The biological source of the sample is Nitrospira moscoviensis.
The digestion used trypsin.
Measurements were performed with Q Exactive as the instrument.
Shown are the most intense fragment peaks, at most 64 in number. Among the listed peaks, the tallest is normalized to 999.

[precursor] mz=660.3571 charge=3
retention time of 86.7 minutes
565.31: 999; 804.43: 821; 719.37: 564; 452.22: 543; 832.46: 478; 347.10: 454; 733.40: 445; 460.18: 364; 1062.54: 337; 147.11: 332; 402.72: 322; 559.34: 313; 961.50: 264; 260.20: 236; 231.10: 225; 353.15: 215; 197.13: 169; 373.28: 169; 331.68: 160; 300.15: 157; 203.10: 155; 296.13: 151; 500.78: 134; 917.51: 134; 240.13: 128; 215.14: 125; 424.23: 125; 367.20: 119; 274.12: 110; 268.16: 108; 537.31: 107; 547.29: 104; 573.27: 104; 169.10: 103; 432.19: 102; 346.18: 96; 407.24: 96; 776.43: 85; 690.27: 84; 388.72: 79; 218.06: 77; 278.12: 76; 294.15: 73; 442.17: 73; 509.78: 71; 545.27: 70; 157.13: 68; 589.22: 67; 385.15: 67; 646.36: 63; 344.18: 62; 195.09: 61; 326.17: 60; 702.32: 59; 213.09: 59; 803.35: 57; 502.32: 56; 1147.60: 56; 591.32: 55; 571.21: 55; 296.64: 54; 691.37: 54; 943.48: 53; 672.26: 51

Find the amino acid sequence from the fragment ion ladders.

Converting the precursor at m/z 660.3571 (3+) to neutral mass gives 1978.049 Da.

We read the y series from the C-terminus, starting from water plus a proton (19.018):
y1 147.11: +128.09 = K
y2 260.20: +113.09 = L/I
y3 373.28: +113.08 = L/I
y4 502.32: +129.04 = E
y5 559.34: +57.02 = G
y6 719.37: +160.03 = C(+57.02)
y7 832.46: +113.09 = L/I
y8 961.50: +129.04 = E
y9 1062.54: +101.04 = T
Remainder from the last y ion to MH+: 916.52 = an unassigned stretch

b series, N-terminal end first, starting from the mass of a proton (1.007):
b 296.13: +295.12 = an unassigned stretch
b 353.15: +57.02 = G
b 452.22: +99.07 = V
b 565.31: +113.09 = L/I
b 733.40: +168.09 = maybe A + P; order not shown
b 804.43: +71.03 = A
b 917.51: +113.08 = L/I
b 1147.60: +230.09 = maybe E + T, or M + V; order not shown

These steps get as far as <295.12>GVL<168.09>ALTELC(cam)GELLK, leaving the gaps open. L stands for leucine or isoleucine, which have the same mass.

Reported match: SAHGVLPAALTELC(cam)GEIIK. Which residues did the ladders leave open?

Gap 295.12 -> SAH (295.128)
Gap 168.09 -> PA (168.090)
Calculated mass 1978.056 Da; observed 1978.049 Da.

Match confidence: confident
Assignments:
m/z 147.11: y1
m/z 169.10: internal PA
m/z 195.09: internal HG
m/z 197.13: internal LT-H2O
m/z 203.10: internal TE-CO
m/z 213.09: internal TE-H2O
m/z 215.14: internal LT
m/z 218.06: internal C(cam)G
m/z 231.10: internal TE
m/z 240.13: internal PAA
m/z 260.20: y2
m/z 274.12: internal LC(cam)
m/z 278.12: b3-H2O
m/z 294.15: internal HGV
m/z 296.13: b3
m/z 300.15: internal GEI
m/z 326.17: internal LTE-H2O
m/z 331.68: b7++
m/z 344.18: internal LTE
m/z 347.10: internal C(cam)GE
m/z 353.15: b4
m/z 367.20: b8++
m/z 373.28: y3
m/z 402.72: b9++
m/z 407.24: internal HGVL
m/z 424.23: a5
m/z 452.22: b5
m/z 460.18: internal ELC(cam)G
m/z 500.78: b11-H2O++
m/z 502.32: y4
m/z 509.78: b11++
m/z 537.31: a6
m/z 547.29: b6-H2O
m/z 559.34: y5
m/z 565.31: b6
m/z 719.37: y6
m/z 733.40: b8
m/z 776.43: a9
m/z 804.43: b9
m/z 832.46: y7
m/z 917.51: b10
m/z 943.48: y8-H2O
m/z 961.50: y8
m/z 1062.54: y9
m/z 1147.60: b12